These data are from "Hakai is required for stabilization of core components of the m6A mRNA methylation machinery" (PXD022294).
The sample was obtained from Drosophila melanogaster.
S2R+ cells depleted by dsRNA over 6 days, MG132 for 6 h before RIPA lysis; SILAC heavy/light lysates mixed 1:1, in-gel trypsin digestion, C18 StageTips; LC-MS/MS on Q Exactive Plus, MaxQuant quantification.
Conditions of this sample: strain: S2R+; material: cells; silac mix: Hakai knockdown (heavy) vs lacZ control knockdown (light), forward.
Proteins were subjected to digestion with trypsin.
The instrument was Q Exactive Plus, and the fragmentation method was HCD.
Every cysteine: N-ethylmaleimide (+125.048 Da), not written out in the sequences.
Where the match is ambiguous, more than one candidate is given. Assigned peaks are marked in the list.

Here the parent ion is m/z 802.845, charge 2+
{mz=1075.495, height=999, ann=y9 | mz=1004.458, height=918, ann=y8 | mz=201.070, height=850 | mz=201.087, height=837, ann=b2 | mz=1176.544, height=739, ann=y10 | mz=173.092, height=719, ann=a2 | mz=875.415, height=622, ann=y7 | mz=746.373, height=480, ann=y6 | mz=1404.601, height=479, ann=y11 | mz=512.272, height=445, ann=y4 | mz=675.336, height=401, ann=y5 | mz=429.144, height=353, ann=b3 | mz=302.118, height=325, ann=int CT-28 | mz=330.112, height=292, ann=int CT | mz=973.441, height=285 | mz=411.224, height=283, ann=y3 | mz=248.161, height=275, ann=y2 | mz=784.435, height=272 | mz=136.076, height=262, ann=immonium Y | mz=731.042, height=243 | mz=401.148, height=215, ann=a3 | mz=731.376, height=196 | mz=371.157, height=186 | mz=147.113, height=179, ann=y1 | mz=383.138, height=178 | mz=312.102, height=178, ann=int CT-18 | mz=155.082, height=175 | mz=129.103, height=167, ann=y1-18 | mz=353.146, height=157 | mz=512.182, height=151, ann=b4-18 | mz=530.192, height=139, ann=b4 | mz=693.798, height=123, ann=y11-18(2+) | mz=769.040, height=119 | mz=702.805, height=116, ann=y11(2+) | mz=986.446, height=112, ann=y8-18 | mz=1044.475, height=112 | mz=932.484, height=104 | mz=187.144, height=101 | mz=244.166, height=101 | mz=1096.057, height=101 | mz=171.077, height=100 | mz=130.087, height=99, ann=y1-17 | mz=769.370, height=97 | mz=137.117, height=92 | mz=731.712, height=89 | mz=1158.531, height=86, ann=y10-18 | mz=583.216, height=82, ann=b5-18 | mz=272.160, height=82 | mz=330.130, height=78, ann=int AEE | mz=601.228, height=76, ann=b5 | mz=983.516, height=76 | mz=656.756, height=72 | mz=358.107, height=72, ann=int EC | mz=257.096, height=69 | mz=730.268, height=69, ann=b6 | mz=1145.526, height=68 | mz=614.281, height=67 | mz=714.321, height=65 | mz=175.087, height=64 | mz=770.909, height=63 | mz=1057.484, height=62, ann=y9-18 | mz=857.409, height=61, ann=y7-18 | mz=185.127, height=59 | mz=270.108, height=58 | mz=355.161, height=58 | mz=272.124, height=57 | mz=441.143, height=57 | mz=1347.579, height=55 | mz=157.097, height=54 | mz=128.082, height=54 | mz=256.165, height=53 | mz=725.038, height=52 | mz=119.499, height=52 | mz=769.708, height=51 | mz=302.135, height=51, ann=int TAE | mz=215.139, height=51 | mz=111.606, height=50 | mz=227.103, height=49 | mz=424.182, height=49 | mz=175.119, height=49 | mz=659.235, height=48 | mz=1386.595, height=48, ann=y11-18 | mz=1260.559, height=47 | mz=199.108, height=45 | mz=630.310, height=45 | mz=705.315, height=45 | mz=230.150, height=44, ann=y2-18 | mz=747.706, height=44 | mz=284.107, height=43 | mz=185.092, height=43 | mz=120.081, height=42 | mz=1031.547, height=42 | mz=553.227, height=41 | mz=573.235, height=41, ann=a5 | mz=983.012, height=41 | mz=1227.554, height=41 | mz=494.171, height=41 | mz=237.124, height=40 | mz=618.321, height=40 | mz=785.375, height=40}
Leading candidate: AECTAEEAYTYTK (prob. 0.99)
Molecular formula: C69H101N15O27S
Observed mass: 1603.675 Da